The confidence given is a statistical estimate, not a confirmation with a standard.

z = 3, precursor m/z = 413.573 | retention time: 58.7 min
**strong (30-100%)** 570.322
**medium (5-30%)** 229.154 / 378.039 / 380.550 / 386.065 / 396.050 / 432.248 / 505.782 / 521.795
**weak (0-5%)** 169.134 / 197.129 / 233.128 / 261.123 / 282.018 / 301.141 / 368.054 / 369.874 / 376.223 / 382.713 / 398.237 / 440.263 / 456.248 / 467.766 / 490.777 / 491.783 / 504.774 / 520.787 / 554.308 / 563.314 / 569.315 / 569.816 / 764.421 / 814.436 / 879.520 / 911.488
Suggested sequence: VPYPRIHFPL
Conf.: very high, 99%
Other contenders: -
PTMs: none | Molecular formula: C62H91N15O12 | Calculated monoisotopic mass: 1237.6972 Da | Matched intensity: 69% | Backbone bonds with an ion: 6 of 9 | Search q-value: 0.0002 | Neutral mass: 1237.697 Da | Order taken from the database: P4-H7
Assigned peaks:
229.15  y2
376.22  y3
879.52  y7
440.26  y7^2
521.80  y8^2
570.32  y9^2
380.55  y9^3
197.13  b2
432.25  b7^2
505.78  b8^2
554.31  b9^2
169.13  a2
233.13  PY-CO internal
261.12  PY internal
764.42  PYPRIH internal

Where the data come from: Sample species: Homo sapiens. Recorded for this sample: material: CD34-enriched hematopoietic progenitor cells from mobilized blood; clinical group: benign (no hematological malignancy); extract: HLA class I peptides (W6/32 immunoaffinity); method: nano-LC-MS/MS, Orbitrap Fusion Lumos, CID, positive. No protease was used to prepare these peptides. Fragment ions were generated by CID.